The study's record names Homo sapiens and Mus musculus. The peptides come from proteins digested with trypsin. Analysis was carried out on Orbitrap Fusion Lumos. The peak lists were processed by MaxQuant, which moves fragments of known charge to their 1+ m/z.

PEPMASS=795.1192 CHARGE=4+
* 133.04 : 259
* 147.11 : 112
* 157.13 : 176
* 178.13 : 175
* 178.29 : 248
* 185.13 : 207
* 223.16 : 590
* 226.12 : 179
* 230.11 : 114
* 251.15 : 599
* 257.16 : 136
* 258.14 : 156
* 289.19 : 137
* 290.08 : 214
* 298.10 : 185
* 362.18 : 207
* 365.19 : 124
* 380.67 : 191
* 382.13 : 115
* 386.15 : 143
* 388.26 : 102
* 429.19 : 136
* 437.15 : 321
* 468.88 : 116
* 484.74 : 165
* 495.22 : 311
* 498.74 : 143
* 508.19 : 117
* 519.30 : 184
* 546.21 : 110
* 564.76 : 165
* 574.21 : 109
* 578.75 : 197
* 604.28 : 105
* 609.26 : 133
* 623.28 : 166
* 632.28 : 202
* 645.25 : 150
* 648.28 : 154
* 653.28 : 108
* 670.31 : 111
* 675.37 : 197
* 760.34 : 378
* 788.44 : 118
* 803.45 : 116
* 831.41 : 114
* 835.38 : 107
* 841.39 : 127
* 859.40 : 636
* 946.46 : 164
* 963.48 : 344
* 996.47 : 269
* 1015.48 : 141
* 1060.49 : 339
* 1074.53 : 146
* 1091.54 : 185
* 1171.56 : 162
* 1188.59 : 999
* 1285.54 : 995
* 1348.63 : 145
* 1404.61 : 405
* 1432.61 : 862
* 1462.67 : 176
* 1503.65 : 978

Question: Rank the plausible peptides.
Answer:
* HLEDHQVHC[Carbamidomethyl]EFALVNC[Carbamidomethyl]PQC[Carbamidomethyl]QRPFQK [99%]

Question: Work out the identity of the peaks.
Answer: 133.04 [immonium C(cam)], 147.11 [y1], 157.13 [internal AL-CO], 185.13 [internal AL], 223.16 [a2], 226.12 [internal PQ], 251.15 [b2], 257.16 [y2-H2O], 258.14 [y2-NH3], 290.08 [internal C[Carbamidomethyl]E], 298.10 [internal HC[Carbamidomethyl]], 362.18 [b3-H2O], 365.19 [internal HQV], 380.67 [b6²⁺], 382.13 [internal EDH], 386.15 [internal C[Carbamidomethyl]PQ], 429.19 [b10³⁺], 437.15 [internal C[Carbamidomethyl]EF], 495.22 [b4], 498.74 [b8²⁺], 508.19 [internal C[Carbamidomethyl]EFA], 519.30 [y4], 574.21 [internal HC[Carbamidomethyl]EF], 578.75 [b9²⁺], 604.28 [a5], 632.28 [b5], 670.31 [internal PQC[Carbamidomethyl]QR], 760.34 [b6], 803.45 [y6], 831.41 [a7], 841.39 [b7-H2O], 859.40 [b7], 946.46 [y7-NH3], 963.48 [y7], 996.47 [b8], 1091.54 [y8], 1171.56 [y9-NH3], 1188.59 [y9], 1285.54 [b10], 1348.63 [y10], 1404.61 [a11], 1432.61 [b11], 1462.67 [y11], 1503.65 [b12]

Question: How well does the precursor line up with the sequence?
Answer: The m/z calculates to 795.1196, so the error is -0.4 ppm.